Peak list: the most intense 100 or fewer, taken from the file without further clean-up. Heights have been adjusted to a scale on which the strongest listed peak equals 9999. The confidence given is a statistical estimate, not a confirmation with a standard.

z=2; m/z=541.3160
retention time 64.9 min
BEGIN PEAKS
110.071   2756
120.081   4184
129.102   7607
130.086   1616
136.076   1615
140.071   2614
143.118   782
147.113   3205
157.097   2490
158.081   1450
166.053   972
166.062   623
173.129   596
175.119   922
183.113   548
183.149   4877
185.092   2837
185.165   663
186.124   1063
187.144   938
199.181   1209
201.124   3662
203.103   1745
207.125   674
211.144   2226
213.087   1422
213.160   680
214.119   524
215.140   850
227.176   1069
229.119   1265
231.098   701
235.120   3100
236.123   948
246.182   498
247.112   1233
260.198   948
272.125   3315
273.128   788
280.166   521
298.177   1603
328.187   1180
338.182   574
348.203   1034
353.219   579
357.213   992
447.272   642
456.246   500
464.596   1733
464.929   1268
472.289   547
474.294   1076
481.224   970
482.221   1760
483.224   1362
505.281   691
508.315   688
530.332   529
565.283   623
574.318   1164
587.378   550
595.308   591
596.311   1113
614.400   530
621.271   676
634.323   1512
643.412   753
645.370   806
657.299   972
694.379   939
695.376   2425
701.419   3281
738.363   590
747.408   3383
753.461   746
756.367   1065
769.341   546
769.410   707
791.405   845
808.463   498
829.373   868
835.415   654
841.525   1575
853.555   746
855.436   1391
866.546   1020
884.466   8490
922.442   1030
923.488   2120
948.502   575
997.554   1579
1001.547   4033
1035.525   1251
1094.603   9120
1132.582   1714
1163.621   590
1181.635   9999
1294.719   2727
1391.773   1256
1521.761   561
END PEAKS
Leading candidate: [Gln->pyro-Glu]-QVAVNIVEVK, 90%
Chemical formula: C49H84N12O15 | Precursor mass error: -0.4 ppm | Share of listed intensity explained: 12% | Precursor neutral mass: 1080.617 Da
Fragment annotation: y1 +K 147.113, y2 +V 246.182, y4 +VE 474.294, y5 +I 587.378, y6 +N 701.419, y1-H2O 129.102, y1-NH3 130.086, y3-H2O 357.213, a2 183.113

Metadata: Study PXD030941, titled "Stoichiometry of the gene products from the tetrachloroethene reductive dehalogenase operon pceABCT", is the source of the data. Sonication lysis, ultracentrifugation into soluble and membrane fractions, RapiGest, reduction/alkylation, Trypsin/LysC digestion, C18 stage tip; nanoLC C18 150 min gradient on Orbitrap Exploris 480, DDA top10 HCD. The protease here was trypsin. The experiment used Orbitrap Exploris 480 as its mass spectrometer.